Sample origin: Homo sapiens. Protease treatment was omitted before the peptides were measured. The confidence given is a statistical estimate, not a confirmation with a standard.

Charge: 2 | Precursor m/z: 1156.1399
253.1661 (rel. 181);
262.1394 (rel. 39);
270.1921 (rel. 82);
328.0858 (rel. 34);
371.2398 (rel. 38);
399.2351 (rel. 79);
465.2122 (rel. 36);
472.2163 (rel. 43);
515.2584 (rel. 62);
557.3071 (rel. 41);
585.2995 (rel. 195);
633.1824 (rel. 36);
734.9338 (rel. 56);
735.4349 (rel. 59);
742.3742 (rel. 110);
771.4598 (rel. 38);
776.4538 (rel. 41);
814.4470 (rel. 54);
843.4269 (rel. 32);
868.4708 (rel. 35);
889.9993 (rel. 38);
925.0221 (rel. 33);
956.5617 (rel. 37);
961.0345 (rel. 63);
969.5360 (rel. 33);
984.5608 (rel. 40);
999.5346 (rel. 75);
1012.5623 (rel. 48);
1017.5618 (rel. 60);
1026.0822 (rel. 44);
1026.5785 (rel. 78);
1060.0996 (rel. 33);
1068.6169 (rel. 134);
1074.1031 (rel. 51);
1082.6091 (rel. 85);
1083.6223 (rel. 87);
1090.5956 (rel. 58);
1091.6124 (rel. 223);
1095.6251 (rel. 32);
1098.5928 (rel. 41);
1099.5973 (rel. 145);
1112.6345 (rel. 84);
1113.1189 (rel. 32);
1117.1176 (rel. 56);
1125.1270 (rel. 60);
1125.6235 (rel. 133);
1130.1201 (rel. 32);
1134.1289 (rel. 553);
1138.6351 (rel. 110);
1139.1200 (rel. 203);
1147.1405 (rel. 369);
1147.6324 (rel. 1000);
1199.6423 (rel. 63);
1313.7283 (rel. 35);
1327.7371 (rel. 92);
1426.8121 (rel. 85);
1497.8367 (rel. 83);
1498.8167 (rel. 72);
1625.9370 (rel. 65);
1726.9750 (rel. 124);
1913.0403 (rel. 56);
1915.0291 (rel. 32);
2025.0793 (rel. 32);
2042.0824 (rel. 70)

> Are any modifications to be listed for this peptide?
No, none to report.

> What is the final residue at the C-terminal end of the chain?
Residue: glutamate (E).

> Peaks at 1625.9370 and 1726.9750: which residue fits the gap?
The residue matching the gap of 101.0380 is threonine (T), residue mass 101.0477.

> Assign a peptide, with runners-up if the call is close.
LREGETKAVKTVRTPGAAANLE
Confidence in the match: 99%
Also possible: none

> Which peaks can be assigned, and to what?
742.3742 [y8], 843.4269 [y9], 999.5346 [y10], 1098.5928 [y11], 1199.6423 [y12], 1327.7371 [y13], 1426.8121 [y14], 1497.8367 [y15], 1625.9370 [y16], 1726.9750 [y17], 1913.0403 [y19], 2042.0824 [y20], 1099.5973 [y21++], 270.1921 [b2], 399.2351 [b3], 585.2995 [b5], 814.4470 [b7], 984.5608 [b9], 1112.6345 [b10], 734.9338 [b13++], 1026.0822 [b20++], 1082.6091 [b21++], 2025.0793 [y20-NH3], 1012.5623 [y20-H2O++], 1090.5956 [y21-H2O++], 253.1661 [b2-NH3], 1095.6251 [b10-NH3], 776.4538 [b14-H2O++], 925.0221 [b18-NH3++], 1017.5618 [b20-NH3++], 1074.1031 [b21-NH3++], 371.2398 [a3], 557.3071 [a5], 1147.1405 [precursor-H2O++], 1147.6324 [precursor-NH3++], 472.2163 [int REGE], 735.4349 [b13++ M+1], 1026.5785 [b20++ M+1]